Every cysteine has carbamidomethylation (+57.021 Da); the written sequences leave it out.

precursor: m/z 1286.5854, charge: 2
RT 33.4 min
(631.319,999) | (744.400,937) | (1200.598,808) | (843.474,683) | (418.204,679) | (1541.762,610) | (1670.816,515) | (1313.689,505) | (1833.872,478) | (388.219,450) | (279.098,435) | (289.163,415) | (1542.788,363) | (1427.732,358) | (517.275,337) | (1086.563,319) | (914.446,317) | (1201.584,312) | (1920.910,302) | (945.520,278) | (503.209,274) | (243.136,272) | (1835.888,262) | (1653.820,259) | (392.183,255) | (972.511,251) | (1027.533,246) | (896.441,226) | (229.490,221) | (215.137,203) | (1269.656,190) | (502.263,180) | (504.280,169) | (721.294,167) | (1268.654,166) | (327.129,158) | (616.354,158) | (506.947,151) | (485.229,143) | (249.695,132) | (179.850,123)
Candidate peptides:
#1 ELYDMSYENNLNNEVLNVENR | 99%
Modified residues: none
Molecular formula: C108H166N30O41S
Monoisotopic mass: 2571.1547 Da
Matched intensity: 69%
Bonds covered: 16 of 20
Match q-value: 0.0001
Fragment matches:
631.319  y5
744.400  y6
1200.598  y10
843.474  y7
418.204  y3
1541.762  y13
1670.816  y14
1313.689  y11
1833.872  y15
279.098  internal-YD
289.163  y2
1427.732  y12
517.275  y4
1086.563  y9
1920.910  y16
503.209  b4-H2O
243.136  b2
392.183  internal-LYD
972.511  y8
215.137  a2
721.294  b6-H2O

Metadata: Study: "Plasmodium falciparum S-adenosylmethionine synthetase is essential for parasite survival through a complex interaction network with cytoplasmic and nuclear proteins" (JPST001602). Conditions of this sample: organism: Plasmodium falciparum; strain: NF54; extract: streptavidin pull-down of biotinylated proteins; method: nanoLC-MS/MS Orbitrap Exploris 480 DDA positive mode. Proteolytic enzyme: trypsin. Fragmented by HCD.